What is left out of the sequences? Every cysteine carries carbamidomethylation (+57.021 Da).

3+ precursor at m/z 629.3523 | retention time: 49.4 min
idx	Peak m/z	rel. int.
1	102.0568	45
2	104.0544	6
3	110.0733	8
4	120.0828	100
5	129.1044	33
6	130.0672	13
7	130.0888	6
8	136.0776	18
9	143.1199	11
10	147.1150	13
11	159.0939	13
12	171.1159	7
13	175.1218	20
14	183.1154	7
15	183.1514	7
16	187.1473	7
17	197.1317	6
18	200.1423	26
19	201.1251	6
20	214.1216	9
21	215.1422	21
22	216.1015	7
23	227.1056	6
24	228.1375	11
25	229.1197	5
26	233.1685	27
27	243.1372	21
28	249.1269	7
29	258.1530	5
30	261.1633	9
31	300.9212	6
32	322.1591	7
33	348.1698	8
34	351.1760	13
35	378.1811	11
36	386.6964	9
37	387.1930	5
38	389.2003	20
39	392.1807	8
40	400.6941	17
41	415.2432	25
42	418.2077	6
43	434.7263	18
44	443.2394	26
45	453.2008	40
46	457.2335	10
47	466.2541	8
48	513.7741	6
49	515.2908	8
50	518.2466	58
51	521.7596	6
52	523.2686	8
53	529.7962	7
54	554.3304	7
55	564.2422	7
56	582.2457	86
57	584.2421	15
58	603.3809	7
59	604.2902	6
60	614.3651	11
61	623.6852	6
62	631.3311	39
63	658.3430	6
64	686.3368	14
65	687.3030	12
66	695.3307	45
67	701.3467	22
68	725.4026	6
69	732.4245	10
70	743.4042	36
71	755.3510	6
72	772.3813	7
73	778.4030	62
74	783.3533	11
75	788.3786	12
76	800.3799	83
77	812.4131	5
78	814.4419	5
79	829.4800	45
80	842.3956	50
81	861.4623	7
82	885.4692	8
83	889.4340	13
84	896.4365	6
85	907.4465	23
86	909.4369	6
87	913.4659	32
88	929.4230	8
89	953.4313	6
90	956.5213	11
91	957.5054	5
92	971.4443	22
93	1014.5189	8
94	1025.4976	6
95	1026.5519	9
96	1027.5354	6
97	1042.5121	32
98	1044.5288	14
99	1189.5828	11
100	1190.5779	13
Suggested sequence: KGITDVEVNTPETLLEK 0.90
Mods: none
Molecular formula: C82H140N20O30
Precursor mass error: +16.2 ppm
Matched intensity: 15%
Backbone bonds with an ion: 8 of 16
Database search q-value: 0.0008
Source protein: DNA polymerase I (polA, A0A1D2LXK9)
Position in protein: 154-170
Measured neutral mass: 1885.035 Da
Residues the ladder does not order: K1-D5, V8-N9, T13-E16
Fragment assignments: y1 +K = 147.12; y5 = 603.38; y6 +E = 732.42; y7 +P = 829.48; y7++ = 415.24; b5 = 515.29; b6 +V = 614.37; b7 +E = 743.40; b9 +VN = 956.52; y1-H2O = 129.10; y1-NH3 = 130.09; b16-H2O++ = 861.46; imm. E = 102.06
Probably mixed in: LTNHGYNIEFIEMM[Oxidation]R [z=3] - y1 = 175.12; b2 = 215.14; y2 = 322.16; y3 = 453.20; b5 = 523.27; y4 = 582.25; b6 = 686.34; y5 = 695.33; b7 = 800.38; b8 = 913.47; y7 = 971.44; b9 = 1042.51; b10 = 1189.58

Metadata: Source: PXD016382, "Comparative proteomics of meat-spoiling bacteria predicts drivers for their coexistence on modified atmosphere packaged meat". Experimental condition: material: bacterial cells; medium: meat simulation medium; time: exponential growth phase. Proteins were proteolysed with trypsin. These are HCD spectra acquired on Q Exactive HF-X.